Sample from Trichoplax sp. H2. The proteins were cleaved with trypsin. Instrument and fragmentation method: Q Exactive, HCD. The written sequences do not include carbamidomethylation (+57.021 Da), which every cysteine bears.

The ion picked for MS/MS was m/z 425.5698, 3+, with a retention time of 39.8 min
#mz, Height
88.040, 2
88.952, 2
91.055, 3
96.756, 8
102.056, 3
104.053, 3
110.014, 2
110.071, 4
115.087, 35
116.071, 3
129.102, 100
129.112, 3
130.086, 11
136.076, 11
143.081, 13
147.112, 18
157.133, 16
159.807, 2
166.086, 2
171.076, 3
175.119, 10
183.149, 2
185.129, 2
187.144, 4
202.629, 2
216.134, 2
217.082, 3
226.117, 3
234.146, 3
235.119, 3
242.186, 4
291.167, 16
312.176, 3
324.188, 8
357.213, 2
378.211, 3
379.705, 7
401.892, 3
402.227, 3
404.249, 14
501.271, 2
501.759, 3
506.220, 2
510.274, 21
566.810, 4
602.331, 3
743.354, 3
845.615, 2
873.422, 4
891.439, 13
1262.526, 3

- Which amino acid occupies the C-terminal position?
  Residue: lysine (K).

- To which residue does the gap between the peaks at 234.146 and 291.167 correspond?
  For a gap of 57.021, the match is glycine (G), with residue mass 57.021.

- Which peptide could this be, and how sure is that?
  - AAIKDEDKIGSK (confidence 99%)

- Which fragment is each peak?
  88.04  imm(D)
102.06  imm(E)
115.09  a2
129.10  y1-H2O
130.09  y1-NH3
143.08  b2
147.11  y1
157.13  internal AI-CO
185.13  internal AI
202.63  y4^2
216.13  y2-H2O
234.15  y2
242.19  internal IK
291.17  y3
324.19  y6^2
357.21  internal IKD
378.21  y10^3
379.71  y7-H2O^2
401.89  y11^3
402.23  y11^3+i
404.25  y4
501.27  y9-H2O^2
501.76  y9-NH3^2
510.27  y9^2
566.81  y10^2
602.33  y11^2
743.35  b7
873.42  y8-H2O
891.44  y8